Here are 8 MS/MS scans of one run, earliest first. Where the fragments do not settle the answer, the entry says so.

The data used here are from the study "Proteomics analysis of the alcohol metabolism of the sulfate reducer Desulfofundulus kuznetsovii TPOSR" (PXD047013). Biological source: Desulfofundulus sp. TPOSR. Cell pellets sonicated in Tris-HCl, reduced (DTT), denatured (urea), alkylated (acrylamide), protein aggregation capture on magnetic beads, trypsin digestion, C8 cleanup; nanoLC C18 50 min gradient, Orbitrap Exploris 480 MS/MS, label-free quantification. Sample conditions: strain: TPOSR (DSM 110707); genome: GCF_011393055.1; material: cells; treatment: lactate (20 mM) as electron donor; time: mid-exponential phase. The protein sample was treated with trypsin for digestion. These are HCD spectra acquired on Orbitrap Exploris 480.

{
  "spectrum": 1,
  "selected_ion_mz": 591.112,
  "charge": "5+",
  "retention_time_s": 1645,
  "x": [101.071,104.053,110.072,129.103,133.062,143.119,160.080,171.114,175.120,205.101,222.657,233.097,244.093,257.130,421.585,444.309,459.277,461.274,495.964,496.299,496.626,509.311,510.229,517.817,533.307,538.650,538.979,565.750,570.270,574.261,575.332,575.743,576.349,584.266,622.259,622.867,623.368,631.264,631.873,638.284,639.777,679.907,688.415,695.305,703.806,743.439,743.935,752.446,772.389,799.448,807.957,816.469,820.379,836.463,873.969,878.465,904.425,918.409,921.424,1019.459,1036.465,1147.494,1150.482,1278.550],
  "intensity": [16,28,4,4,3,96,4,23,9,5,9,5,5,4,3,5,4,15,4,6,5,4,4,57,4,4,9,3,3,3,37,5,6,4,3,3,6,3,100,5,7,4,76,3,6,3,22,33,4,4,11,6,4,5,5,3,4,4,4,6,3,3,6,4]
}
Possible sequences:
1) GLMTTVHSYTNDQQILDLPHKDLRR	0.90
Cleavages seen: 10 of 24
Observed mass: 2950.524 Da
Marked peaks:
ion	m/z
y1	175.120
y3	444.309
y3²⁺	222.657
y7²⁺	461.274
y8²⁺	517.817
y9²⁺	575.332
y10²⁺	631.873
y10³⁺	421.585
y11²⁺	688.415
y11³⁺	459.277
y12²⁺	752.446
y13²⁺	816.469
b2	171.114
y10-H2O²⁺	622.867
y11-NH3²⁺	679.907
y12-H2O²⁺	743.439
y12-NH3²⁺	743.935
y13-NH3²⁺	807.957
a2	143.119
internal MT-CO	205.101
internal MT	233.097
internal DQ	244.093
immonium Q	101.071
immonium M	104.053
immonium H	110.072

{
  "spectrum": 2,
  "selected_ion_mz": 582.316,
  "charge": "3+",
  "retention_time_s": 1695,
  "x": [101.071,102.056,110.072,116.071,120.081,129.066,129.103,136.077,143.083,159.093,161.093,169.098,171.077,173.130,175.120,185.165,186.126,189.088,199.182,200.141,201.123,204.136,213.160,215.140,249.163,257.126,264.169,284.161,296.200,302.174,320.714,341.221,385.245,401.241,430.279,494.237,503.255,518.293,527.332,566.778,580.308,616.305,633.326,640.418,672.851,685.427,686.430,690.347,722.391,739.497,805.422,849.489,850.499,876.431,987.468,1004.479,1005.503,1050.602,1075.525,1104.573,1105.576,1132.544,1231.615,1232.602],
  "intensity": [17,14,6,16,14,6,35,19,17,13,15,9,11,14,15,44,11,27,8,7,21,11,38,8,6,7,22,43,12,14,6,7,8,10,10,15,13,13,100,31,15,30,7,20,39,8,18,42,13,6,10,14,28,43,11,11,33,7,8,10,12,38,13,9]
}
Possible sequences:
1) STLVLVGAQWGDEGKGK	0.99
Cleavages seen: 12 of 16
Observed mass: 1743.926 Da
Marked peaks:
ion	m/z
y2	204.136
y5	518.293
y6	633.326
y7	690.347
y8	876.431
y9	1004.479
y10	1075.525
y11	1132.544
y11²⁺	566.778
y12	1231.615
y12²⁺	616.305
y13²⁺	672.851
y14²⁺	722.391
b2	189.088
b3	302.174
b4	401.241
y1-H2O	129.103
y2-H2O	186.126
y9-NH3	987.468
y9-NH3²⁺	494.237
b2-H2O	171.077
b3-H2O	284.161
a2	161.093
internal GAQ	257.126
internal LVGA	341.221
immonium Q	101.071
immonium E	102.056
immonium W	159.093
Probably co-isolated: ILDHTPGAAEVLPAIAR, charge 3, m/z 582.00; its peaks: y1 175.120, y4 430.279, y5 527.332, b5 580.308, y6 640.418, b8 805.422, b10 1005.503, b11 1104.573

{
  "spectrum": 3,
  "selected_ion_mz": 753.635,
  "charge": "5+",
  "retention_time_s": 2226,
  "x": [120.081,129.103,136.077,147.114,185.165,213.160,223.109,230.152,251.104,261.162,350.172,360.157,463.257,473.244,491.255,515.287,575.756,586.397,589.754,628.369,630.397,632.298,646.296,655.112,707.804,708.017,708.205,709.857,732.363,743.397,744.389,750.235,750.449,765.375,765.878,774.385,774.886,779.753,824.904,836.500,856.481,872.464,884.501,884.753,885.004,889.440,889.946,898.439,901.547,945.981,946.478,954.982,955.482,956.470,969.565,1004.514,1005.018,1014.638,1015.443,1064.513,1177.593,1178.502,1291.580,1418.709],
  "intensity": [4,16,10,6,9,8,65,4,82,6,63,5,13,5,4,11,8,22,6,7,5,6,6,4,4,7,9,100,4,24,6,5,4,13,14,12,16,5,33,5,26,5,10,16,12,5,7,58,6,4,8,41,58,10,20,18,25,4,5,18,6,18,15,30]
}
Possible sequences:
1) TKPHVNVGTIGHVDHGKTTLTAAITTVLATVGKAQVK	0.60
Observed mass: 3763.139 Da
Marked peaks:
ion	m/z
y1	147.114
y6	630.397
y9	901.547
y10	1014.638
y17²⁺	836.500
y35⁵⁺	707.804
b2	230.152
b26³⁺	884.501
y1-H2O	129.103
precursor-NH3⁵⁺	750.235

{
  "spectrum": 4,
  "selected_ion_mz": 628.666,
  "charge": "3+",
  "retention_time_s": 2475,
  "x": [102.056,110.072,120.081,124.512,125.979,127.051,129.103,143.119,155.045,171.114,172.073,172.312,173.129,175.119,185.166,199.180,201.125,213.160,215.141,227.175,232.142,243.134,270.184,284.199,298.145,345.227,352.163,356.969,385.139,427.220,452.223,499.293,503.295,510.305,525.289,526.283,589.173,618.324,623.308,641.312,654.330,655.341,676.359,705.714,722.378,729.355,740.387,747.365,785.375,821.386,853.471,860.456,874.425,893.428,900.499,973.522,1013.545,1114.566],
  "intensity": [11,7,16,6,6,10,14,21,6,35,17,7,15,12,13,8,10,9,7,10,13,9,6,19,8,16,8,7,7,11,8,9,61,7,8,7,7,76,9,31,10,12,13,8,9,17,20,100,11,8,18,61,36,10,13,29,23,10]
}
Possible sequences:
1) GNPTVEVDVLLEDGTLGR	0.99
Cleavages seen: 9 of 17
Source protein: Enolase (eno, A0A1M6C4K1)
Location: 18-35
Observed mass: 1882.976 Da
Marked peaks:
ion	m/z
y1	175.119
y2	232.142
y3	345.227
y5	503.295
y6	618.324
y7	747.365
y8	860.456
y9	973.522
b2	172.073
y7-H2O	729.355
b2-NH3	155.045
b4-H2O	352.163
b9-H2O	893.428
internal LG-CO	143.119
internal LG	171.114
internal TV-CO	173.129
internal VL-CO	185.166
internal LL-CO	199.180
internal TV	201.125
internal VL	213.160
internal TL	215.141
internal LL	227.175
internal LE	243.134
internal PTVE	427.220
immonium E	102.056

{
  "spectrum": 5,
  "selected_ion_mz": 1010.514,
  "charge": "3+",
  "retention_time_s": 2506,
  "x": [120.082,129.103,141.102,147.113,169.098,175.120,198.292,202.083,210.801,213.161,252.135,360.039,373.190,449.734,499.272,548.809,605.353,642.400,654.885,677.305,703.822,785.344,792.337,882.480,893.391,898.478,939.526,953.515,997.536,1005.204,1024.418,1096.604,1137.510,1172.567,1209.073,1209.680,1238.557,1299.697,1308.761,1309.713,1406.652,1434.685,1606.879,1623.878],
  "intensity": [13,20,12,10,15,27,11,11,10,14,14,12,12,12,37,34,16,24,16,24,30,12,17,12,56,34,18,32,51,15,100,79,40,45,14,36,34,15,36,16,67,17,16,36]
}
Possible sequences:
1) ALREEGLEVVLVNSNPATIMTDANMADR	0.90
Cleavages seen: 13 of 27
Source protein: Carbamoyl phosphate synthase large chain (carB, A0A1M6BTE4)
Location: 34-61
Observed mass: 3028.520 Da
Marked peaks:
ion	m/z
y1	175.120
y6	677.305
y7	792.337
y8	893.391
y9	1024.418
y10	1137.510
y11	1238.557
y13	1406.652
y13²⁺	703.822
b8	898.478
b8²⁺	449.734
b9	997.536
b9²⁺	499.272
b10	1096.604
b10²⁺	548.809
b11	1209.680
b11²⁺	605.353
b12	1308.761
b12²⁺	654.885
b15	1623.878
b15-NH3	1606.879
internal PA-CO	141.102
internal PA	169.098
internal NS	202.083
internal VL	213.161

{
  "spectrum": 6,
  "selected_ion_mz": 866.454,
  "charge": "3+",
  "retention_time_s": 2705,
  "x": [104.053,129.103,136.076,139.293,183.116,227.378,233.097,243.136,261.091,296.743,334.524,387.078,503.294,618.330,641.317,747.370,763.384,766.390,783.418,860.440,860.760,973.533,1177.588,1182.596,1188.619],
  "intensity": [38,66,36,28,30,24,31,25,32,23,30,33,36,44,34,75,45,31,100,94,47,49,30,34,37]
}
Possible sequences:
1) EILDSRGNPTVEVDVLLEDGTLGR	0.90
Cleavages seen: 8 of 23
Source protein: Enolase (eno, A0A1M6C4K1)
Location: 12-35
Observed mass: 2596.340 Da
Marked peaks:
ion	m/z
y5	503.294
y6	618.330
y7	747.370
y8	860.440
y9	973.533
b2	243.136
b11	1182.596
b14²⁺	763.384
precursor-NH3³⁺	860.760
internal PTVEVD	641.317

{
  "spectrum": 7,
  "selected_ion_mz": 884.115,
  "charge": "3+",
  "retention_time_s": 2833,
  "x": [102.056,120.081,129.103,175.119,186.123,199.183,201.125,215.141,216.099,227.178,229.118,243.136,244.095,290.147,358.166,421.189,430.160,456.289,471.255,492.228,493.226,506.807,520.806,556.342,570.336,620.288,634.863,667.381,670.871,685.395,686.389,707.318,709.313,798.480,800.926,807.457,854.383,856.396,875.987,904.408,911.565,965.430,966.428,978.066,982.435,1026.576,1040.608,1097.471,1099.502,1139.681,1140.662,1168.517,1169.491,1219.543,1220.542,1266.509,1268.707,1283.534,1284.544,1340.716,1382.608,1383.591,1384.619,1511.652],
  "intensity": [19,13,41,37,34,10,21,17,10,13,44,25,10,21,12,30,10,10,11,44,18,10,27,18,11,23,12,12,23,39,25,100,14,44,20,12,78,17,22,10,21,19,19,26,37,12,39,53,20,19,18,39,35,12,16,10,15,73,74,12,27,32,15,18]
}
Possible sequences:
1) IEKNTVLLEVEVDADQFSQAMDR	0.90
Cleavages seen: 18 of 22
Source protein: Trigger factor (tig, A0A1M6IYP4)
Location: 8-30
Observed mass: 2649.323 Da
Marked peaks:
ion	m/z
y1	175.119
y2	290.147
y3	421.189
y4	492.228
y5	620.288
y6	707.318
y7	854.383
y8	982.435
y9	1097.471
y10	1168.517
y11	1283.534
y12	1382.608
y13	1511.652
b2	243.136
b6	685.395
b7	798.480
b8	911.565
b8²⁺	456.289
b9	1040.608
b9²⁺	520.806
b10	1139.681
b10²⁺	570.336
b11	1268.707
b11²⁺	634.863
y8-NH3	965.430
y11-NH3	1266.509
b6-H2O	667.381
a2	215.141
internal LL-CO	199.183
internal TV	201.125
internal NT	216.099
internal LL	227.178
internal EV	229.118
internal DQ	244.095
internal EVE	358.166
internal DADQ	430.160
immonium E	102.056
immonium F	120.081
y8-NH3 isotope	966.428
y11 isotope	1284.544

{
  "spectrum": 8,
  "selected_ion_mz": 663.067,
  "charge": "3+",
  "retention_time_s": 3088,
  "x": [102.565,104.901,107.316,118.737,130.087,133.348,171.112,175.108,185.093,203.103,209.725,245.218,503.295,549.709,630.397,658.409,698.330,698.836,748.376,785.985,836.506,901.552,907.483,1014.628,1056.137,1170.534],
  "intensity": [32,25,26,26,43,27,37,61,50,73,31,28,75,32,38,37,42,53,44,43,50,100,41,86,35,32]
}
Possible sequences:
1) TTLTAAITTVLATVGKAQVK	0.90
Cleavages seen: 7 of 19
Source protein: Elongation factor Tu (tuf, A0A1M6M036)
Location: 26-45
Observed mass: 1986.179 Da
Marked peaks:
ion	m/z
y6	630.397
y9	901.552
y10	1014.628
y13²⁺	658.409
y16²⁺	785.985
y17²⁺	836.506
b2	203.103
y1-NH3	130.087
b2-H2O	185.093
a2	175.108